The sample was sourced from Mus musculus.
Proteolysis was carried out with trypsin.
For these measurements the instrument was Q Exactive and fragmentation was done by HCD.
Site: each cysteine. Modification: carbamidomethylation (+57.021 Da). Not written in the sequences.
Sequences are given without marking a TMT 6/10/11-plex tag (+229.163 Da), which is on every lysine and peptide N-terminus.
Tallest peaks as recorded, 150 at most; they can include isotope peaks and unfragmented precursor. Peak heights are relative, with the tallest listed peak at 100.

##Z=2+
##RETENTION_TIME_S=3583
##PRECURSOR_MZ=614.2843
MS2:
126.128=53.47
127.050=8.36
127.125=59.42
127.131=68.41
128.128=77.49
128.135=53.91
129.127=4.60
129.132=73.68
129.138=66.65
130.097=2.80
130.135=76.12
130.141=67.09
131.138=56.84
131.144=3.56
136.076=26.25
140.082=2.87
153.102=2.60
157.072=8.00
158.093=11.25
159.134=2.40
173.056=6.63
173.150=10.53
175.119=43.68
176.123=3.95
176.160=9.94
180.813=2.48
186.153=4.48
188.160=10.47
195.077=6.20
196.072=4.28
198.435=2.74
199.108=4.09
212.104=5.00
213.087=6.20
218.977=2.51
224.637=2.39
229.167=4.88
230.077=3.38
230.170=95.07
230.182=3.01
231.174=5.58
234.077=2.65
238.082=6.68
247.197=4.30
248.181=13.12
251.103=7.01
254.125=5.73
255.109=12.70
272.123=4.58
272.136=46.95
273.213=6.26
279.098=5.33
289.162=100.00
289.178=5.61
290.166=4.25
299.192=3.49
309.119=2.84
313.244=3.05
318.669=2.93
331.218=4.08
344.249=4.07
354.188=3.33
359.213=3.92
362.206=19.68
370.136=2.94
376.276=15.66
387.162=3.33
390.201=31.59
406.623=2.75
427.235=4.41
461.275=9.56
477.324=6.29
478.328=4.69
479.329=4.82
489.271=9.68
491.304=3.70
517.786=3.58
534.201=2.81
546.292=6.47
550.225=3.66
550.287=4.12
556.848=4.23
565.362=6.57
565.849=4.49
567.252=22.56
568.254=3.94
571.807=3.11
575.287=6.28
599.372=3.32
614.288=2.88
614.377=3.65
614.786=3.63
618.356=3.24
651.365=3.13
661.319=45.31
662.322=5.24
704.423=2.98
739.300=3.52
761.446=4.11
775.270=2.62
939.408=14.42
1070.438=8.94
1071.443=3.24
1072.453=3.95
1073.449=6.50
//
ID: CVGN(+0.98)YDNR (confidence 0.99)
Mods: deamidation on N4; Elemental formula: C47[13C]4H79N14[15N]O18S; Calculated monoisotopic mass: 1226.5553 Da; Precursor mass error: -1.0 ppm; Explained intensity: 79%; Bonds covered: 6 of 7; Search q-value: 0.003; From protein: cAMP-dependent protein kinase type II-beta regulatory subunit (Prkar2b, P31324); Protein positions: 209-216
Identified fragments: 126.128 is reporter ion, 127.125 is reporter ion, 127.131 is reporter ion, 128.128 is reporter ion, 128.135 is reporter ion, 129.127 is reporter ion, 129.132 is reporter ion, 129.138 is reporter ion, 130.135 is reporter ion, 130.141 is reporter ion, 131.138 is reporter ion, 131.144 is reporter ion, 136.076 is Y immonium, 158.093 is y1-NH3, 173.056 is internal GN(+0.98), 175.119 is y1, 176.123 is y1 iso1, 230.077 is internal DN, 230.170 is tag ion, 231.174 is tag ion iso1, 251.103 is internal N(+0.98)Y-CO, 272.123 is internal VGN(+0.98), 272.136 is y2-NH3, 279.098 is internal N(+0.98)Y, 289.162 is y2, 290.166 is y2 iso1, 362.206 is a1, 387.162 is y3-NH3, 390.201 is b1, 461.275 is a2, 489.271 is b2, 546.292 is b3, 550.225 is y4-NH3, 567.252 is y4, 568.254 is y4 iso1, 614.288 is p^2+, 614.786 is p^2+ iso1, 661.319 is b4, 662.322 is b4 iso1, 739.300 is y6, 939.408 is b6